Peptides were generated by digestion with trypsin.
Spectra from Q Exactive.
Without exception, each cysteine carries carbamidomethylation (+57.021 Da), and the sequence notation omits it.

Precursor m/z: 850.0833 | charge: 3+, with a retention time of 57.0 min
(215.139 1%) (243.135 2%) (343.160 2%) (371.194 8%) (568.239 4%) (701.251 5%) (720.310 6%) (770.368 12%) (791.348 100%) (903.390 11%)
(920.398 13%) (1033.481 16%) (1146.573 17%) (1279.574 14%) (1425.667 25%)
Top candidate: IEQVVNDLNVYDILEPCYHSK
Match probability: 0.90
Modifications: only the fixed ones
Elemental formula: C113H174N28O37S
Backbone bonds with an ion: 6 of 20
Observed mass: 2547.228 Da
Stretches of unproven order: I1-E2, V4-D12, P16-K21
Fragment annotation:
791.348: y6
920.398: y7
1033.481: y8
1146.573: y9
243.135: b2
371.194: b3
215.139: a2
343.160: internal NDL